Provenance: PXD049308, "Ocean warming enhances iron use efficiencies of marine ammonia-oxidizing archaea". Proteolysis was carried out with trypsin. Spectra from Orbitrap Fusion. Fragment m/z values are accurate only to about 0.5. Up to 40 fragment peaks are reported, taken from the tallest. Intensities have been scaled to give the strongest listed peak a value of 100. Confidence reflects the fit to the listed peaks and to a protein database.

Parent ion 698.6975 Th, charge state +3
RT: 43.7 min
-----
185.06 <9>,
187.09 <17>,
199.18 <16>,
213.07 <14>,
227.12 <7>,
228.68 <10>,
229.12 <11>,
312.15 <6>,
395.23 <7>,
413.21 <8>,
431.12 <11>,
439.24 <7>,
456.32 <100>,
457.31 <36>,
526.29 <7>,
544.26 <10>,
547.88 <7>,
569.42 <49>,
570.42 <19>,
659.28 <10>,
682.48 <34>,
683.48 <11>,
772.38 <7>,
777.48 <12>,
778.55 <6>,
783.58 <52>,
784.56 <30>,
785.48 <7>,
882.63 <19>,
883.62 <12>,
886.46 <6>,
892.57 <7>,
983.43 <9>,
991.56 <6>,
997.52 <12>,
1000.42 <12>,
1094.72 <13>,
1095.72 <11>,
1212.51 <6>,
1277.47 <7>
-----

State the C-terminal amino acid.
Arginine, written R.

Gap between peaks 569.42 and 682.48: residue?
The spacing comes out at 113.06. That corresponds to leucine or isoleucine (L/I), residue mass 113.08.

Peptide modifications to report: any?
Nope.

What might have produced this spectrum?
#1 ADEDLDLNNPDVTLIPALR - 0.99

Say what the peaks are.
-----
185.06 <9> n/a,
187.09 <17> b2,
199.18 <16> n/a,
213.07 <14> n/a,
227.12 <7> n/a,
228.68 <10> y4(2+),
229.12 <11> n/a,
312.15 <6> n/a,
395.23 <7> n/a,
413.21 <8> b4-H2O,
431.12 <11> b4,
439.24 <7> y4-NH3,
456.32 <100> y4,
457.31 <36> y4 13C,
526.29 <7> b5-H2O,
544.26 <10> b5,
547.88 <7> y10(2+),
569.42 <49> y5,
570.42 <19> y5 13C,
659.28 <10> b6,
682.48 <34> y6,
683.48 <11> y6 13C,
772.38 <7> b7,
777.48 <12> n/a,
778.55 <6> n/a,
783.58 <52> y7,
784.56 <30> y7 13C,
785.48 <7> n/a,
882.63 <19> y8,
883.62 <12> y8 13C,
886.46 <6> b8,
892.57 <7> n/a,
983.43 <9> b9-NH3,
991.56 <6> n/a,
997.52 <12> y9,
1000.42 <12> b9,
1094.72 <13> y10,
1095.72 <11> y10 13C,
1212.51 <6> b11,
1277.47 <7> n/a
-----

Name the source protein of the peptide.
Uncharacterized protein (Nmar_1547, A9A4Y9), residues 489 to 507.

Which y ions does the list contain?
y4, y5, y6, y7, y8, y9 and y10.

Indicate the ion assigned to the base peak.
You are looking at y4 at m/z 456.32, which corresponds to the last 4 residues (PALR), charge 1+.

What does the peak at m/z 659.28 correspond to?
Ion b6 is the peak at m/z 659.28: the first 6 residues (ADEDLD), charge 1+.